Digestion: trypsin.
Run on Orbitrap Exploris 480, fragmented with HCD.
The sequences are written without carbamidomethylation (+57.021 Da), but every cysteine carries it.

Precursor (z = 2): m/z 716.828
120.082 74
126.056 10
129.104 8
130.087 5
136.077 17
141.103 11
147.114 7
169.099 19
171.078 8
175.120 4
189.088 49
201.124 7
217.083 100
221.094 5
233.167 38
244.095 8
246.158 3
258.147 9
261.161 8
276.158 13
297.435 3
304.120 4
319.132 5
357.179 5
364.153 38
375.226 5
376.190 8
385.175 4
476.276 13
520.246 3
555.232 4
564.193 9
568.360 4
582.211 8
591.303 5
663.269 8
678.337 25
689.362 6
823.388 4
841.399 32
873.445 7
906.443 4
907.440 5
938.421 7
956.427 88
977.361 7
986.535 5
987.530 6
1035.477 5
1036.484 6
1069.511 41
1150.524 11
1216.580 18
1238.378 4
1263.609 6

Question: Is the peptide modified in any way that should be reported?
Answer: No, none to report.

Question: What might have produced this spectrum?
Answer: SEFIDYSDTVEK
Reliability: 99%

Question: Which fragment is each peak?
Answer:
ion	m/z
b2	217.083
y8	956.427
immonium F	120.082
a2	189.088
y9	1069.511
FI-28 internal	233.167
b3	364.153
y7	841.399
y6	678.337
y10	1216.580
immonium Y	136.077
y2	276.158
y4	476.276
y2-18	258.147
y1-18	129.104
FID internal	376.190
FI internal	261.161
y8-18	938.421
y1	147.114
TV internal	201.124
y1-17	130.087
y5	591.303
y3	375.226
y7-18	823.388

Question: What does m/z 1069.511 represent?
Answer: Ion y9 is the peak at m/z 1069.511: the last 9 residues (IDYSDTVEK), charge 1+.